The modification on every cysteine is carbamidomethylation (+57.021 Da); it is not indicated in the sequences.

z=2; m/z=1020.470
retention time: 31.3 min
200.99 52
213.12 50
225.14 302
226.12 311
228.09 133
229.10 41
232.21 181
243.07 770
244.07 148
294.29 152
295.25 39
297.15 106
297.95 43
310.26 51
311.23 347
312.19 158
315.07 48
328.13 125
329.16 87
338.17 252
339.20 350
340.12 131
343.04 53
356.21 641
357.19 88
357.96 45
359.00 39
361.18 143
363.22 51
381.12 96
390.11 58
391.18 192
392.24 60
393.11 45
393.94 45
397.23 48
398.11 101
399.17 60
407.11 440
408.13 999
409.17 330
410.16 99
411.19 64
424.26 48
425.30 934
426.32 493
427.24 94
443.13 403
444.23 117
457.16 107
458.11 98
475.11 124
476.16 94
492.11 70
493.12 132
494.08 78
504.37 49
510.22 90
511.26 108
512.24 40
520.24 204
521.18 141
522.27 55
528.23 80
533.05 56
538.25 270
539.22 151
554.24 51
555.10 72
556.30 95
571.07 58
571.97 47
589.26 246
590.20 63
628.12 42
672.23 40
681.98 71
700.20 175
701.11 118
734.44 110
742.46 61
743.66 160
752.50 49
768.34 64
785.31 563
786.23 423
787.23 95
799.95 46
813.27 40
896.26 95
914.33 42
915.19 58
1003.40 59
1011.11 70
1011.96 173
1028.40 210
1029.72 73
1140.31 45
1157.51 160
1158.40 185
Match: QNLSIPDDENEPVNNEGR (0.99)
Chemical formula: C82H130N26O35
Monoisotopic mass: 2038.9192 Da
Intensity explained: 37%
Backbone bonds with an ion: 12 of 17
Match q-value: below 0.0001
From protein: Uncharacterized protein (zpcQ, S5DTN8)
Location: 103-120
Observed mass: 2038.925 Da
Stretches of unproven order: Q1-N2, P6-D8, P12-V13, G17-R18
Interpreted peaks:
* 232.21 = y2
* 361.18 = y3
* 475.11 = y4
* 589.26 = y5
* 785.31 = y7
* 914.33 = y8
* 1028.40 = y9
* 1157.51 = y10
* 243.07 = b2
* 356.21 = b3
* 443.13 = b4
* 556.30 = b5
* 343.04 = y3-H2O
* 457.16 = y4-H2O
* 225.14 = b2-H2O
* 226.12 = b2-NH3
* 338.17 = b3-H2O
* 339.20 = b3-NH3
* 538.25 = b5-H2O
* 328.13 = a3
* 528.23 = a5
* 357.19 = b3 isotope
* 444.23 = b4 isotope
* 590.20 = y5 isotope

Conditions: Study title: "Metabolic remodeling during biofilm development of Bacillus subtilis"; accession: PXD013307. The sample originates from Bacillus subtilis subsp. subtilis NCIB 3610 = ATCC 6051 = DSM 10. The sample: strain: NCIB 3610; material: pellicle biofilm cells; time: 28 h. Peptides were generated by digestion with trypsin. Dissociation method: HCD. The fragment scans are low resolution (about ±0.5 m/z).